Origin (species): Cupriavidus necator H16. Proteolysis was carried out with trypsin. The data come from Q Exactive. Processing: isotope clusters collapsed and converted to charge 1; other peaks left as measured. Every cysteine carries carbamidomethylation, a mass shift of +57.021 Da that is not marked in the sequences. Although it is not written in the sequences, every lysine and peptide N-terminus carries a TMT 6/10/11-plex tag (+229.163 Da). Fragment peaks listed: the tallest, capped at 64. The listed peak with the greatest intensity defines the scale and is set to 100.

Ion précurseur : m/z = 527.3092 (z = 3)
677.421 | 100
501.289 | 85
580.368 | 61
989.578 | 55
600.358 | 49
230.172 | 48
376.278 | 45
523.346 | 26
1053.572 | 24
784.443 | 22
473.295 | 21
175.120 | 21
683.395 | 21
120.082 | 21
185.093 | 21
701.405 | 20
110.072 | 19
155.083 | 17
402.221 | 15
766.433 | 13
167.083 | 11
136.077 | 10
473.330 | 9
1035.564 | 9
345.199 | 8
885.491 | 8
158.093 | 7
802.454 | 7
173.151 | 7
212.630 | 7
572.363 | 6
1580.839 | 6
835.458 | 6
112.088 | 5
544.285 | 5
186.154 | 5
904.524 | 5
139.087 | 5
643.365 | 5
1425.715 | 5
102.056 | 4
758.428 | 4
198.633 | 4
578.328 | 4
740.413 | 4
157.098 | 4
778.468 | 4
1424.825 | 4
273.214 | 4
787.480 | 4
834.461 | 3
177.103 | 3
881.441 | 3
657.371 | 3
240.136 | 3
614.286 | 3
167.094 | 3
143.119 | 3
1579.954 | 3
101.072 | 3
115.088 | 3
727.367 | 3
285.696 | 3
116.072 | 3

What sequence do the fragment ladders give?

A precursor at m/z 527.3092 with charge 3+ means a neutral mass of 1578.906 Da.

y ions read from the C-terminal end; the starting point is water plus a proton (19.018):
y1 376.278: +357.260 = K(+229.16)
y2 523.346: +147.068 = F
y3 580.368: +57.022 = G
y4 677.421: +97.053 = P
y5 778.468: +101.047 = T
Last y -> MH+ (whole peptide): 801.45 = an unread stretch

b series, read from the N-terminus, starting from a proton (1.007):
b1 345.199: +344.192 = D with the terminal +229.16
b2 402.221: +57.022 = G
b3 501.289: +99.068 = V
b4 600.358: +99.069 = V
b5 701.405: +101.047 = T
b6 802.454: +101.049 = T

Match: DGVVTTTPGFK, calculated mass 1578.902 Da.

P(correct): 99%
Explained peaks: 120.082 (immonium F); 155.083 (PG internal); 157.098 (GV internal); 230.172 (tag ion); 345.199 (b1); 376.278 (y1); 402.221 (b2); 473.295 (a3); 501.289 (b3); 523.346 (y2); 572.363 (a4); 580.368 (y3); 600.358 (b4); 677.421 (y4); 683.395 (b5-H2O); 701.405 (b5); 778.468 (y5); 784.443 (b6-H2O); 802.454 (b6); 885.491 (b7-H2O)